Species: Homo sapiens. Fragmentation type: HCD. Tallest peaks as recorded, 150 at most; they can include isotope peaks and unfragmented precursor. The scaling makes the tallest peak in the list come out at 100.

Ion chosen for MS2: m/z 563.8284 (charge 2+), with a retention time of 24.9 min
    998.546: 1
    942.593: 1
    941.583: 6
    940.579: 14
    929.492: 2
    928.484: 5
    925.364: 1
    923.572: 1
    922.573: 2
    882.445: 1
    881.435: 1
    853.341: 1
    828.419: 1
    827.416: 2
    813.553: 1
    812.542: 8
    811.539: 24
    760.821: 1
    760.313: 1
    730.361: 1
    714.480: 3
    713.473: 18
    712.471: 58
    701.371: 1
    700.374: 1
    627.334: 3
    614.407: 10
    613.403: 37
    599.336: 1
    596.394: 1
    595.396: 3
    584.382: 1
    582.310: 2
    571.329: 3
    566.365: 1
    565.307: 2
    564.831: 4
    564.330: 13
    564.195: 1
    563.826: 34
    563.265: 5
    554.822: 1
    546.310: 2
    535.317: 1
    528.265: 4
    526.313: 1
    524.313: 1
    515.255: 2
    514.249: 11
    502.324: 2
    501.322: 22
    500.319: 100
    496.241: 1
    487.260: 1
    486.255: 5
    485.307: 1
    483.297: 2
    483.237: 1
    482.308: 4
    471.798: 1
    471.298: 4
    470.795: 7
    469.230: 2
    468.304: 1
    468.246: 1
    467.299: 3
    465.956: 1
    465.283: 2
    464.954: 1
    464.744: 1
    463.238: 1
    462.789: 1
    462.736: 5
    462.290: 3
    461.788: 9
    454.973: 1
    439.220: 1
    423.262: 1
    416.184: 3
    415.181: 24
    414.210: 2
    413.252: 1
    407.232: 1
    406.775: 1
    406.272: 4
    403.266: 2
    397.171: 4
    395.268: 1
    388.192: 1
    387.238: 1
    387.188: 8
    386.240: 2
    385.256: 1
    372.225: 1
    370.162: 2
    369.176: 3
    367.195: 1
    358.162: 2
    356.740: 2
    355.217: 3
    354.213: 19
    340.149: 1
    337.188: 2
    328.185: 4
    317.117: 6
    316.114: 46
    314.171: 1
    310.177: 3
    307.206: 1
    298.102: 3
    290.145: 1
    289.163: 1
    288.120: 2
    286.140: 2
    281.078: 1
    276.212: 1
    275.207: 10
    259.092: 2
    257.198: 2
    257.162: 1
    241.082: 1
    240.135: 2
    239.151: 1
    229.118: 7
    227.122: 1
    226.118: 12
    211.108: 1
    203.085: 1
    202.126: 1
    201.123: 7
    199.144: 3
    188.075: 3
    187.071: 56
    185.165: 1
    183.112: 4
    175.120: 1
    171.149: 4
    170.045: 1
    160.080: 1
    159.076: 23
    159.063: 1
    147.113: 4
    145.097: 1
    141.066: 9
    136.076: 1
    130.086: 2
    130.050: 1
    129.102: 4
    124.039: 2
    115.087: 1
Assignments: {"500.319": "y4", "712.471": "y6", "187.071": "b2", "316.114": "b3", "613.403": "y5", "563.826": "parent++", "811.539": "y7", "415.181": "b4", "159.076": "a2", "501.322": "y4 iso1", "354.213": "int(PQK)", "713.473": "y6 iso1", "940.579": "y8", "564.330": "parent++ iso1", "226.118": "int(PQ)", "514.249": "b5", "614.407": "y5 iso1", "275.207": "y2", "461.788": "y8-H2O++", "812.542": "y7 iso1", "387.188": "a4", "201.123": "int(EV-CO)", "470.795": "y8++", "229.118": "int(EV)", "941.583": "y8 iso1", "317.117": "b3 iso1", "486.255": "a5", "564.831": "parent++ iso2", "147.113": "y1", "129.102": "y1-H2O", "328.185": "int(EVV)", "482.308": "y4-H2O", "397.171": "b4-H2O", "471.298": "y8++ iso1", "171.149": "int(VV-CO)", "406.272": "y7++", "467.299": "int(IPQK)", "310.177": "int(EVV-H2O)", "714.480": "y6 iso2", "355.217": "int(PQK) iso1", "298.102": "b3-H2O", "199.144": "int(VV)", "188.075": "b2 iso1", "627.334": "b6", "416.184": "b4 iso1", "462.290": "y8-H2O++ iso1", "502.324": "y4 iso2", "922.573": "y8-H2O", "259.092": "int(EE)", "515.255": "b5 iso1", "257.198": "y2-H2O", "483.297": "y4-NH3", "358.162": "int(EEV)", "130.086": "y1-NH3", "403.266": "y3", "288.120": "a3", "356.740": "y6++", "386.240": "y3-NH3", "554.822": "parent-H2O++", "526.313": "y9-H2O++", "487.260": "a5 iso1", "160.080": "a2 iso1", "276.212": "y2 iso1", "227.122": "int(PQ) iso1", "599.336": "a6", "942.593": "y8 iso2", "340.149": "int(EEV-H2O)", "496.241": "b5-H2O", "307.206": "y5++", "211.108": "int(EV-H2O)", "257.162": "int(QK)", "462.789": "y8-H2O++ iso2", "535.317": "y9++", "202.126": "int(EV-CO) iso1", "406.775": "y7++ iso1", "468.304": "int(IPQK) iso1", "388.192": "a4 iso1", "923.572": "y8-H2O iso1", "385.256": "y3-H2O", "241.082": "int(EE-H2O)", "471.798": "y8++ iso2"}
Proposed peptide: GEEVVIPQKK 0.99
Molecular formula: C50H87N13O16; Share of listed intensity explained: 87%; Bonds covered: 9 of 9; Protein: Nucleolin (NCL, P19338); Position in protein: 43-52; Taxon: Homo sapiens; Observed mass: 1125.642 Da